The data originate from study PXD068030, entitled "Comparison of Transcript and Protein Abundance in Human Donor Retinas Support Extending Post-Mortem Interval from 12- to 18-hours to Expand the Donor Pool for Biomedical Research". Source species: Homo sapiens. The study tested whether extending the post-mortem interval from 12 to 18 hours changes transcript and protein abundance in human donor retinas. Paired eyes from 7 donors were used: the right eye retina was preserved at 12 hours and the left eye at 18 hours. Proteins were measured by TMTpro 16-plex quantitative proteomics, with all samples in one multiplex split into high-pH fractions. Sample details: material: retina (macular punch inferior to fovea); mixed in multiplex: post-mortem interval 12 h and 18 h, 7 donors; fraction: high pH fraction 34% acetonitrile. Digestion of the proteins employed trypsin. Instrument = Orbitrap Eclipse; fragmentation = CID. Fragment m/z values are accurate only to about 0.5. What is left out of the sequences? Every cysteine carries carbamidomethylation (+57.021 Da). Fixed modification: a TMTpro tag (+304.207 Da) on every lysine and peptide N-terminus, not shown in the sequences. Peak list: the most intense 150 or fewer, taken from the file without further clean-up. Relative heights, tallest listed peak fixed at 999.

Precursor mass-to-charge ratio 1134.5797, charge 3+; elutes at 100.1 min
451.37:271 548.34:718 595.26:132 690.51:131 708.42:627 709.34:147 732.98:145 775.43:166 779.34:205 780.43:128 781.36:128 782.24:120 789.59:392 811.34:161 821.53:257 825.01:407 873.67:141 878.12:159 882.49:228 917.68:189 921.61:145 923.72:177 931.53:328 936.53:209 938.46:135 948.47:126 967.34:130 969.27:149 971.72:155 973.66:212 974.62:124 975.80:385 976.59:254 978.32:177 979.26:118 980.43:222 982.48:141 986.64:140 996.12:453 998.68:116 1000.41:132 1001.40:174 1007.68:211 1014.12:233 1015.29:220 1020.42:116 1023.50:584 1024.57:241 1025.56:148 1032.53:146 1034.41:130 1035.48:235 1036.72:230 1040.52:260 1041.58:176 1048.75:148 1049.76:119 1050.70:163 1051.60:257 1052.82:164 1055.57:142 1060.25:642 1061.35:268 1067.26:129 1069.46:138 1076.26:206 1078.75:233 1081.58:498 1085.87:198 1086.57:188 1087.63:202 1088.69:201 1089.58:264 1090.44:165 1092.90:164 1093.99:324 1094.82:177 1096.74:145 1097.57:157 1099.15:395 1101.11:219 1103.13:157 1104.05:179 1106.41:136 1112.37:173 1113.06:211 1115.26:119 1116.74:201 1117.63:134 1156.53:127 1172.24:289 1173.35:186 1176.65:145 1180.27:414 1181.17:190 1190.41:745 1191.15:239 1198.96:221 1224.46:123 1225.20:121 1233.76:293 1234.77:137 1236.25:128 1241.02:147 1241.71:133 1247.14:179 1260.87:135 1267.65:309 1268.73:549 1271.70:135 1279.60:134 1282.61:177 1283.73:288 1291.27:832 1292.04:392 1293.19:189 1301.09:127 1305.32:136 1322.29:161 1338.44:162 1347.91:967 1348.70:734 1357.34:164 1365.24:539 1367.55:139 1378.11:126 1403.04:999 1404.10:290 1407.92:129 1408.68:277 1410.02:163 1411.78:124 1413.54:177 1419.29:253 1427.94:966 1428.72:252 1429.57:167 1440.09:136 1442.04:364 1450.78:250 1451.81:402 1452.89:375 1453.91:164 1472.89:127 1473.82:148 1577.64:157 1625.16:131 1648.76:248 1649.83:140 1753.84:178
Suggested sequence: AIHYALNCCGLAGGVEQFISDICPK
P(correct): 99%
Chemical formula: C137[13C]14H239N35[15N]4O43S3
Backbone bonds with an ion: 15 of 24
From protein: CD9 antigen (CD9, P21926)
Position in protein: 145-169
Organism: Homo sapiens
Precursor neutral mass: 3400.717 Da
Residues the ladder does not order: A1-A5, C8-G10, G13-V15, F18-I19
Fragment assignments: 451.37 is y1; 548.34 is y2; 708.42 is y3; 709.34 is y3 iso1; 732.98 is b10^2; 789.59 is b4 or b11^2; 821.53 is y4; 825.01 is b12^2; 931.53 is b15^2; 936.53 is y5; 973.66 is b6; 974.62 is b6 iso1; 996.12 is b16^2; 1023.50 is y6; 1024.57 is y6 iso1; 1060.25 is b17^2; 1087.63 is b7; 1190.41 is b19^2; 1233.76 is b20^2; 1271.70 is y20^2; 1283.73 is y8; 1291.27 is b21^2; 1347.91 is b22^2; 1411.78 is y9; 1427.94 is b23^2; 1577.64 is b11; 1648.76 is b12; 1649.83 is b12 iso1; 1753.84 is y13